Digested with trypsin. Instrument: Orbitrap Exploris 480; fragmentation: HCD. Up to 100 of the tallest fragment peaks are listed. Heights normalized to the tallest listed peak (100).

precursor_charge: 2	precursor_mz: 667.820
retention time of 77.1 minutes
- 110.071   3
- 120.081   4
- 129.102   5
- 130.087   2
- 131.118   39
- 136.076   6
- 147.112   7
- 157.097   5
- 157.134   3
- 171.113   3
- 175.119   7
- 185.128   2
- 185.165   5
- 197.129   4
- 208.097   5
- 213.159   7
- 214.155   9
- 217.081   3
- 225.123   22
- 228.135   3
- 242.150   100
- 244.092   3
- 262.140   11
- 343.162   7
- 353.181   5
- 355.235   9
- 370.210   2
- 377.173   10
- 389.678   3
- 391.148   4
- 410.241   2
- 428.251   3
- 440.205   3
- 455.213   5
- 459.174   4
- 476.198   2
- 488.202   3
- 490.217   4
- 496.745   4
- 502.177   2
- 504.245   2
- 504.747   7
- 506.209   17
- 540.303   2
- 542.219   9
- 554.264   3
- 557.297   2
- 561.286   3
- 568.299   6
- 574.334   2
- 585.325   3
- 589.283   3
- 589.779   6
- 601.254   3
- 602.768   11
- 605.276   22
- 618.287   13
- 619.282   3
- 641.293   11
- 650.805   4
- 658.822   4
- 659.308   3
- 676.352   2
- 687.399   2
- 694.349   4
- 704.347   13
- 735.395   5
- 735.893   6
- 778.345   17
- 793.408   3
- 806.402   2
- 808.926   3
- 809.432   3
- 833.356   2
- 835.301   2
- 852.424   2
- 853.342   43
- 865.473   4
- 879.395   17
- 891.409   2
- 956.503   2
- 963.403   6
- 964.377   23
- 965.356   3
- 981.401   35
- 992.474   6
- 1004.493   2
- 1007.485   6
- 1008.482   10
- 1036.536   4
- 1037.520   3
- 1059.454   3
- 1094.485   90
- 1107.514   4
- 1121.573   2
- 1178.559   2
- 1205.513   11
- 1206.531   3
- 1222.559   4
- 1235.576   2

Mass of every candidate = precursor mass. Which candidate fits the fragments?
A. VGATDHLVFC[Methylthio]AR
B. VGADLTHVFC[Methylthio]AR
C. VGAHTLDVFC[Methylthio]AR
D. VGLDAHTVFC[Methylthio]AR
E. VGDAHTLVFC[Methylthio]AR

B

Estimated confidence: 99%
Fragment annotation: Imm-H at 110.071 | Imm-F at 120.081 | a2 at 129.102 | b2 at 157.097 | y1 at 175.119 | b3 at 228.135 | b4 at 343.162 | y6++ at 389.678 | y7++ at 440.205 | y8++ at 496.745 | y4 at 542.219 | y9++ at 554.264 | b6 at 557.297 | y10++ at 589.779 | y11++ at 618.287 | y5 at 641.293 | precursor-H2O++ at 658.822 | precursor-NH3++ at 659.308 | b7-H2O at 676.352 | b7 at 694.349 | y6 at 778.345 | b8 at 793.408 | y7 at 879.395 | y8 at 992.474 | y9 at 1107.514 | y10 at 1178.559 | y11 at 1235.576
Likely co-fragmented peptide: LQIQC[Methylthio]VVEDDK [z=2] - y1 at 147.112 | b2 at 242.150 | y2 at 262.140 | b3 at 355.235 | y4 at 506.209 | y5 at 605.276 | y6 at 704.347 | y7 at 853.342 | y8 at 981.401 | y9 at 1094.485